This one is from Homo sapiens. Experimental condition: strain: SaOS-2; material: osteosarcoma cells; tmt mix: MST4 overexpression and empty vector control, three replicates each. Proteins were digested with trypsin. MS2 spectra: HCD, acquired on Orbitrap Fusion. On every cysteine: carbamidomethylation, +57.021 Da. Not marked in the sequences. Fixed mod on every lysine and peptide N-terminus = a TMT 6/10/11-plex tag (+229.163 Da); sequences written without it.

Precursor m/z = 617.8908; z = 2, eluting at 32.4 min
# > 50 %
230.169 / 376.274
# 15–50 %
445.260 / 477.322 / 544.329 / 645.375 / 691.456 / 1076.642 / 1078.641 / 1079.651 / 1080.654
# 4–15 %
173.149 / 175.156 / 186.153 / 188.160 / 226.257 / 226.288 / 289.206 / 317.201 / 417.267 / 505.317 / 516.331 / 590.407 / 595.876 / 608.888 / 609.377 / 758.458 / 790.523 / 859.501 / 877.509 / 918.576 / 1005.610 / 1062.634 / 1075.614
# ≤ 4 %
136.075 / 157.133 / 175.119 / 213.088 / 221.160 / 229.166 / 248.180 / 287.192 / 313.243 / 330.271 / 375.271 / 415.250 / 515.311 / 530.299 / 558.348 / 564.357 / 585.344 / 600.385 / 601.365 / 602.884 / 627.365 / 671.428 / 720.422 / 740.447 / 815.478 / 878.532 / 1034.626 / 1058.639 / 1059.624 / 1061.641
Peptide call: SQVTLTK (prob. 99%)
Formula: C49[13C]8H101N11[15N]2O16
Calculated mass: 1233.7698 Da
Mass error: -2.3 ppm
Species: Homo sapiens
Measured neutral mass: 1233.767 Da
Residues whose order the peaks leave open: none
Marked peaks: y1 376.274; y2 477.322; y3 590.407; y4 691.456; y5 790.523; y6 918.576; b1 317.201; b2 445.260; b3 544.329; b4 645.375; b5 758.458; b6 859.501; b4-H2O 627.365; b5-H2O 740.447; a1 289.206; a2 417.267; a3 516.331; parent-H2O++ 608.888; parent-NH3++ 609.377; cleaved tag 230.169